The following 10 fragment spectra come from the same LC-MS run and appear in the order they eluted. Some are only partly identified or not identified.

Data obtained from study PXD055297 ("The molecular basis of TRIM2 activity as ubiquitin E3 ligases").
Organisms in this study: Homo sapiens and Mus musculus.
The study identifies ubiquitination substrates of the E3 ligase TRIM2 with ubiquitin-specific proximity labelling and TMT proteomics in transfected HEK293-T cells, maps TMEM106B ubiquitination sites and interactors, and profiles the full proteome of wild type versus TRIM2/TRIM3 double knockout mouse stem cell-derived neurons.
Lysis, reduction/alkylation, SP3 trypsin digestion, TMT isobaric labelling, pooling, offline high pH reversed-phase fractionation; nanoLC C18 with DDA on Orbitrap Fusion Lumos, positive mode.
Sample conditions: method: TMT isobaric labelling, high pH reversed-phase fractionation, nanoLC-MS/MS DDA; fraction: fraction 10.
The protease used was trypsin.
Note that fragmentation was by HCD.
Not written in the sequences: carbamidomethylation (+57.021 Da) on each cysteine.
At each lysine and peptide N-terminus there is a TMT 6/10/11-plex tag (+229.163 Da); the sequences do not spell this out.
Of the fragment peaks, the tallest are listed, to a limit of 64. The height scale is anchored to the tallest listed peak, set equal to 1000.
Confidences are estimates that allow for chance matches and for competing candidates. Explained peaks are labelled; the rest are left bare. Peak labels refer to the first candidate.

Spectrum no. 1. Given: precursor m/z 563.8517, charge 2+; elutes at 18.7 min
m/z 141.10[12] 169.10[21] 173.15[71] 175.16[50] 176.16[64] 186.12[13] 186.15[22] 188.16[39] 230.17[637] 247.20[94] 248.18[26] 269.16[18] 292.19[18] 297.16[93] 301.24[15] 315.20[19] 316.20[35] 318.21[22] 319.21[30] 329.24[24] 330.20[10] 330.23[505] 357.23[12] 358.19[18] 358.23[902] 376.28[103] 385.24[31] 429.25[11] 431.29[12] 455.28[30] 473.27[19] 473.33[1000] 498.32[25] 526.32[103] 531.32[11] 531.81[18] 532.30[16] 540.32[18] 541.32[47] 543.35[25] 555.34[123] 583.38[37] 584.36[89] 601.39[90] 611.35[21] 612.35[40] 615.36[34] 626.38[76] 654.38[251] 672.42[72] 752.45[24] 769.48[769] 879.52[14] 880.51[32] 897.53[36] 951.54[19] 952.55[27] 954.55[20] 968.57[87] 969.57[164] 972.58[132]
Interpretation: no peptide assigned

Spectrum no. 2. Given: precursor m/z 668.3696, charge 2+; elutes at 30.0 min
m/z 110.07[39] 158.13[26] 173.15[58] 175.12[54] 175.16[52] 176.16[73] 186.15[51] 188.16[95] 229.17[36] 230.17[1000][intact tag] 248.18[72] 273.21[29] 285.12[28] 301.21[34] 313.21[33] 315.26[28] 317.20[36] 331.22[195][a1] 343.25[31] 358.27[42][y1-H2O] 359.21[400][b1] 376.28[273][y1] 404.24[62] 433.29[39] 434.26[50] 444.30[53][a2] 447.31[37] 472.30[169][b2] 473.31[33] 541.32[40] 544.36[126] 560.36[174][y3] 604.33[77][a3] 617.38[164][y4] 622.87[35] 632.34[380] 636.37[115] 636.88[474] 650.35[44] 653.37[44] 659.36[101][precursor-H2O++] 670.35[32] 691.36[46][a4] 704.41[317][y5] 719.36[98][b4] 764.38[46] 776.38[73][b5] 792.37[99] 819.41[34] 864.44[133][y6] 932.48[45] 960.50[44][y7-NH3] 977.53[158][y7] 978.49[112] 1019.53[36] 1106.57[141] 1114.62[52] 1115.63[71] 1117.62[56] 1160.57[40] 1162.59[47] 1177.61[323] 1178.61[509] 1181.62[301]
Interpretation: ELCSGPSK
How sure: probable, 85%
Close rivals: something unlisted (outside chance, 15%)
Modified residues: only the fixed ones; Monoisotopic mass: 1334.7270 Da; Bond coverage: 6 of 7

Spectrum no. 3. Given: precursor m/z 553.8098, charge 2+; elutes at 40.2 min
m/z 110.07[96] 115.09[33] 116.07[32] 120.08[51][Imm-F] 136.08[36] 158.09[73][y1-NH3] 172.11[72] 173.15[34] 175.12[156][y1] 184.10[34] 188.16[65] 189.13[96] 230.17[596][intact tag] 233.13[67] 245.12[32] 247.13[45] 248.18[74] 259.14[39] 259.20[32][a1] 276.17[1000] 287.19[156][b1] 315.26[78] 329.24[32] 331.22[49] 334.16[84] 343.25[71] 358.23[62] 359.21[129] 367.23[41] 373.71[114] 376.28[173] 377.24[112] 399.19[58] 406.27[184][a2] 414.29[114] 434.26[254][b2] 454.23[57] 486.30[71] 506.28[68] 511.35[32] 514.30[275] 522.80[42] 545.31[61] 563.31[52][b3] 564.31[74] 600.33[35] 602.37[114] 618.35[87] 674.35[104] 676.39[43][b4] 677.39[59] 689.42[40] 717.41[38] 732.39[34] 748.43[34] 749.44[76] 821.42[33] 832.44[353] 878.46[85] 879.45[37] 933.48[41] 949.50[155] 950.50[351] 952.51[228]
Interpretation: GFEIAQGR
How sure: uncertain, 60%
Close rivals: something unlisted (uncertain, 40%)

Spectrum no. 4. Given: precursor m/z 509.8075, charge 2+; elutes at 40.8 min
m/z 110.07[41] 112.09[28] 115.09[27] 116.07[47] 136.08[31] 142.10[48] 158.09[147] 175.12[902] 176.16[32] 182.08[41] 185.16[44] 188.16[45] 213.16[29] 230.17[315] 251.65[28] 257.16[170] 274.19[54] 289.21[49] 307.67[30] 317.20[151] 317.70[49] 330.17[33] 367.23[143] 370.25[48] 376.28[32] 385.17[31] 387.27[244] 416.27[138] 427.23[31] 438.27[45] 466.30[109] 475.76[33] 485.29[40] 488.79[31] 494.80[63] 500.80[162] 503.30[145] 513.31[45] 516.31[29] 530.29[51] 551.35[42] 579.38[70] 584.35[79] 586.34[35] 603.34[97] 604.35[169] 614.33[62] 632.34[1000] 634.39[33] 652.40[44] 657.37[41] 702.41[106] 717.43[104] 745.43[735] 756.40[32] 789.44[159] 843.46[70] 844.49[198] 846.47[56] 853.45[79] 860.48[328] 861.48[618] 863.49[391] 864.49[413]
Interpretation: none found

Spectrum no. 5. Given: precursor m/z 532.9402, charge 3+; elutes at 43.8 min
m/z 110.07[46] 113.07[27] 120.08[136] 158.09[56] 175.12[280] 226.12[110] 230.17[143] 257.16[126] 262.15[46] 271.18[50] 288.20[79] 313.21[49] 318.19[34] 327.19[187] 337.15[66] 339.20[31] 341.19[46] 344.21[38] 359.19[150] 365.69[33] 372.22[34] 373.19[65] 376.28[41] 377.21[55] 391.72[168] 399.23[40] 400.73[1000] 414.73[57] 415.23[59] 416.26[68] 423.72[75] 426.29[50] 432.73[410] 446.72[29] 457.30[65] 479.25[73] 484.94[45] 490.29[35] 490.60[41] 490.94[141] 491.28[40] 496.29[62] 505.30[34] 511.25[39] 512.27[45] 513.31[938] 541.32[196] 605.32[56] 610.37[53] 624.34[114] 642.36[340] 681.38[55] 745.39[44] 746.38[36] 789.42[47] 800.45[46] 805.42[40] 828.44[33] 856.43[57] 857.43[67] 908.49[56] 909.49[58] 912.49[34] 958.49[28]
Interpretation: none found

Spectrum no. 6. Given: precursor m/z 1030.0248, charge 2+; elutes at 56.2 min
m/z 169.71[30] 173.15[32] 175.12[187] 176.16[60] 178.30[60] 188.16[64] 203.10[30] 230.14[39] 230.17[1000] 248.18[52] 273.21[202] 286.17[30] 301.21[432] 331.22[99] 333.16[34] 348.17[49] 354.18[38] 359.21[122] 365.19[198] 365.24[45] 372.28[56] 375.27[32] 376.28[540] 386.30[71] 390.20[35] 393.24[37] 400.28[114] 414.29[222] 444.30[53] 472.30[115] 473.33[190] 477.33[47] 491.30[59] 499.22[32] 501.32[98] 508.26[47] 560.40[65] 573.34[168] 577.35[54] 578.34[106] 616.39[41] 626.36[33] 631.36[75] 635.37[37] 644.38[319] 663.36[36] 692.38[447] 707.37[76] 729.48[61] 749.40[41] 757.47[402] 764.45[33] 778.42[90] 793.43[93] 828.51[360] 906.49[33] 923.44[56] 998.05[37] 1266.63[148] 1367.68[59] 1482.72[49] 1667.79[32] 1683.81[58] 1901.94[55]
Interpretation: none found

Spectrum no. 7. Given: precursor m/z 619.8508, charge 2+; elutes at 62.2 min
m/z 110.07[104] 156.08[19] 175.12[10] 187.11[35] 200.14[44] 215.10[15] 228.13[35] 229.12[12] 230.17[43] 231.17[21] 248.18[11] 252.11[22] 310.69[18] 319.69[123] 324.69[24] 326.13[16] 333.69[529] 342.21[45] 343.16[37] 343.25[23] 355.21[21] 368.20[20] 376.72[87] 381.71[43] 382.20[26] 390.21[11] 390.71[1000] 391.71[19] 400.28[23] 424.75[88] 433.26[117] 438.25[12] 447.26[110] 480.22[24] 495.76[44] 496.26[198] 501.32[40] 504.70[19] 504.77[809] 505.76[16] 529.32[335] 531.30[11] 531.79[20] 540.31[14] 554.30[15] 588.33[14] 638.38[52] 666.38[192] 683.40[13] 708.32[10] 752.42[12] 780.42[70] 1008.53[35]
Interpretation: unassigned

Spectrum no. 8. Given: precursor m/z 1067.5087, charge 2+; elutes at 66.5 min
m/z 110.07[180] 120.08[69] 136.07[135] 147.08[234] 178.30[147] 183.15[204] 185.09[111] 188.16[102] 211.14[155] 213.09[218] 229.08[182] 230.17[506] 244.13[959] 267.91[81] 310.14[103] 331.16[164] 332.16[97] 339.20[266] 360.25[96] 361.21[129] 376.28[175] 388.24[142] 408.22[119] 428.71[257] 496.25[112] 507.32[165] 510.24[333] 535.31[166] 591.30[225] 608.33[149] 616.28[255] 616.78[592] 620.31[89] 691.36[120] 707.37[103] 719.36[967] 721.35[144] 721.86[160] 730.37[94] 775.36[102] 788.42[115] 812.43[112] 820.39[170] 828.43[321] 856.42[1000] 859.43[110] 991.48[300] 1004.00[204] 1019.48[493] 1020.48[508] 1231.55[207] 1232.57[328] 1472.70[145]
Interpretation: unidentified

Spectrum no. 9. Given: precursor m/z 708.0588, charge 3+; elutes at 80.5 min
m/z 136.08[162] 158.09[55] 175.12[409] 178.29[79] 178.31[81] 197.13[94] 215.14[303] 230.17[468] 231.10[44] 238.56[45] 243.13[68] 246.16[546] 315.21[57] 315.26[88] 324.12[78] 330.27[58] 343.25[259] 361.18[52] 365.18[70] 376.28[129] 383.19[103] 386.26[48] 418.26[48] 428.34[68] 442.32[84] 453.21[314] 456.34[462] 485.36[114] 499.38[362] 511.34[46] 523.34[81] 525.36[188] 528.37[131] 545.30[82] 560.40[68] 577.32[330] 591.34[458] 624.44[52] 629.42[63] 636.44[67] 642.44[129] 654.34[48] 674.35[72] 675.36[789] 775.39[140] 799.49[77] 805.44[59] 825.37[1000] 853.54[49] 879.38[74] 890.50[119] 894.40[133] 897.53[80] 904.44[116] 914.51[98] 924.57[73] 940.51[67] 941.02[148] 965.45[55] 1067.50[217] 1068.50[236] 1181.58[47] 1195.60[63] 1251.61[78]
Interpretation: none found

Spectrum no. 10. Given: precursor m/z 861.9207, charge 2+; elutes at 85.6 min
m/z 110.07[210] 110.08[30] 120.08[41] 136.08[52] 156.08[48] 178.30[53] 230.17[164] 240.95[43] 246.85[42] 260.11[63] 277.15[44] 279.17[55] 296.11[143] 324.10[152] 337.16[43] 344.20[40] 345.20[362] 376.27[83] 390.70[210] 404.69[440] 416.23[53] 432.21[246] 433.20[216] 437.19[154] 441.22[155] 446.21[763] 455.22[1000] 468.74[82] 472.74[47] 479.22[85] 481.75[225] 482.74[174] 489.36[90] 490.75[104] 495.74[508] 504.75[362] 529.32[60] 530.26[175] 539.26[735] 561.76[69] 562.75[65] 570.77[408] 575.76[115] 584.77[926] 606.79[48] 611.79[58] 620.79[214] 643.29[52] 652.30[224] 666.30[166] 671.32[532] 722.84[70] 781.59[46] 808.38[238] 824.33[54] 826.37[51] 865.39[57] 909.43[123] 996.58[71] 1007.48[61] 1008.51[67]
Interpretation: none found